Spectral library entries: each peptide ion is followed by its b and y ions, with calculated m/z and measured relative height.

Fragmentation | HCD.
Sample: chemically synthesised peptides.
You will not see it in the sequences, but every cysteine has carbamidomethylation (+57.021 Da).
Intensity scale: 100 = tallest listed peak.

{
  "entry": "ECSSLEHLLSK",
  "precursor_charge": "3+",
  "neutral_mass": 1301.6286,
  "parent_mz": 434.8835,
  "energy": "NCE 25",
  "ms2": [[147.113, 5, "y1"], [234.145, 7, "y2"], [290.081, 3, "b2"], [299.190, 4, "y5++"], [347.229, 5, "y3"], [363.711, 7, "y6++"], [420.253, 23, "y7++"], [460.313, 6, "y4"], [463.769, 41, "y8++"], [507.285, 100, "y9++"], [587.300, 6, "y10++"], [597.372, 8, "y5"], [726.414, 12, "y6"], [839.499, 5, "y7"]]
}

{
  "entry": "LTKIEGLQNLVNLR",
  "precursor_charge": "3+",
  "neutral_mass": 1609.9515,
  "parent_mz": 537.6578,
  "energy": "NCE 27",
  "ms2": [[175.119, 7, "y1"], [215.139, 23, "b2"], [251.161, 2, "y4++"], [288.203, 6, "y2"], [307.703, 5, "y5++"], [402.246, 42, "y3"], [499.287, 12, "b9++"], [501.314, 91, "y4"], [555.830, 5, "b10++"], [614.398, 100, "y5"], [642.382, 2, "b6"], [698.917, 23, "y12++"], [749.441, 15, "y13++"], [997.568, 19, "b9"], [1110.652, 3, "b10"]]
}

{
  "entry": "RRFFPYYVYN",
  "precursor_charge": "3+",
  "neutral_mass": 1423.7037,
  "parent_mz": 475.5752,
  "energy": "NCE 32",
  "ms2": [[133.061, 34, "y1"], [296.124, 8, "y2"], [304.177, 2, "b4++"], [352.703, 4, "b5++"], [434.235, 47, "b6++"], [515.767, 100, "b7++"], [565.301, 44, "b8++"], [646.832, 6, "b9++"], [867.462, 10, "b6"], [1030.526, 14, "b7"], [1129.594, 4, "b8"]]
}

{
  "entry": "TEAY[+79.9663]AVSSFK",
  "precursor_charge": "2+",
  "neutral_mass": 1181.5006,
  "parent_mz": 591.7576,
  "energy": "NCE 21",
  "ms2": [[147.113, 3, "y1"], [231.098, 59, "b2"], [294.181, 1, "y2"], [302.135, 10, "b3"], [381.213, 4, "y3"], [468.245, 15, "y4"], [476.712, 26, "y8++"], [541.234, 8, "y9++"], [545.164, 6, "b4"], [567.314, 5, "y5"], [616.201, 5, "b5"], [638.351, 10, "y6"], [715.270, 6, "b6"], [802.302, 2, "b7"], [881.380, 20, "y7"], [952.418, 100, "y8"], [1081.460, 1, "y9"]]
}

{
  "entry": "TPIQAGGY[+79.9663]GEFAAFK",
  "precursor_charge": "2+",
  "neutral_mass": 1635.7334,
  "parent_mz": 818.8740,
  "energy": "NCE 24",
  "ms2": [[147.113, 14, "y1"], [199.108, 13, "b2"], [294.181, 28, "y2"], [312.192, 27, "b3"], [365.218, 18, "y3"], [436.255, 13, "y4"], [440.250, 47, "b4"], [511.287, 54, "b5"], [568.309, 11, "b6"], [583.324, 10, "y5"], [625.330, 2, "b7"], [663.282, 22, "y12++"], [712.366, 2, "y6"], [719.824, 37, "y13++"], [768.350, 45, "y14++"], [769.388, 14, "y7"], [868.360, 9, "b8"], [1012.418, 10, "y8"], [1054.424, 8, "b10"], [1069.439, 16, "y9"], [1126.460, 100, "y10"], [1197.498, 79, "y11"], [1201.493, 3, "b11"], [1272.530, 7, "b12"], [1325.556, 17, "y12"], [1343.567, 10, "b13"], [1438.640, 11, "y13"], [1490.635, 7, "b14"]]
}